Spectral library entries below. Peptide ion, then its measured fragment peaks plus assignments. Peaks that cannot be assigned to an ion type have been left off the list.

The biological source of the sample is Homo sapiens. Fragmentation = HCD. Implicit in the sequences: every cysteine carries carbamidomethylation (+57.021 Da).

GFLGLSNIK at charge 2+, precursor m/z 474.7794
120.081,0.326 "F immonium"
129.102,0.023 "y1-H2O"
130.086,0.019 "y1-NH3"
143.118,0.044 "int. LG-CO"
147.113,0.048 "y1"
171.113,0.062 "int. LG"
177.102,0.698 "a2"
202.082,0.044 "int. SN"
205.097,0.330 "b2"
228.134,0.021 "int. NI"
233.166,0.021 "int. FL-CO"
260.196,0.053 "y2"
261.159,0.014 "int. FL"
315.166,0.035 "int. LSN"
318.180,0.039 "b3"
347.207,0.015 "a4"
357.212,0.018 "y3-NH3"
372.187,0.053 "int. GLSN"
372.733,0.040 "y7(2+)"
374.239,0.056 "y3"
375.200,0.025 "b4"
444.244,0.023 "y4-NH3"
461.271,0.216 "y4"
465.773,0.019 "parent-H2O(2+)"
574.356,0.173 "y5"
613.367,0.020 "y6-H2O"
614.353,0.021 "y6-NH3"
631.376,1.000 "y6"
744.459,0.464 "y7"
Estimated confidence: 99%

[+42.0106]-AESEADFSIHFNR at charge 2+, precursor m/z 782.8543
110.072,0.066 "H immonium"
114.055,0.272 "b1"
120.081,0.172 "F immonium"
175.119,0.373 "y1"
243.097,0.336 "b2"
272.135,0.116 "y2-NH3"
289.161,0.171 "y2"
312.118,0.548 "b3-H2O"
330.129,0.175 "b3"
387.202,0.153 "y6(2+)"
403.146,0.070 "int. SEAD"
436.230,0.596 "y3"
441.161,0.608 "b4-H2O"
459.171,0.313 "b4"
460.739,0.143 "y7(2+)"
530.208,0.068 "b5"
573.288,1.000 "y4"
686.372,0.375 "y5"
756.383,0.130 "y6-NH3"
773.403,0.609 "y6"
920.474,0.847 "y7"
1035.500,0.533 "y8"
1106.539,0.642 "y9"
1235.585,0.175 "y10"
1322.605,0.154 "y11"
Estimated confidence: 99%

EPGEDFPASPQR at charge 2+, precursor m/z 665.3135
120.082,0.060 "F immonium"
131.082,0.017 "int. AS-CO"
155.082,0.058 "int. PG"
159.077,0.048 "int. AS"
175.120,0.065 "y1"
187.073,0.176 "int. GE"
199.109,0.014 "a2"
209.093,0.111 "b2-H2O"
245.078,0.030 "int. ED"
284.090,0.116 "int. GED-H2O"
284.122,0.016 "b3"
302.100,0.265 "int. GED"
328.181,0.037 "y6(2+)"
383.207,0.033 "y3-NH3"
392.148,0.018 "int. EDF"
395.157,0.068 "b4-H2O"
400.233,0.204 "y3"
449.169,0.014 "int. GEDF"
487.265,0.148 "y4"
510.187,0.317 "b5-H2O"
546.224,0.016 "int. PGEDF"
558.305,0.074 "y5"
600.788,0.058 "y11(2+)"
637.342,0.014 "y6-H2O"
638.329,0.014 "y6-NH3"
655.356,1.000 "y6"
657.255,0.032 "b6-H2O"
802.425,0.247 "y7"
917.453,0.207 "y8"
1103.513,0.068 "y10"
Estimated confidence: 99%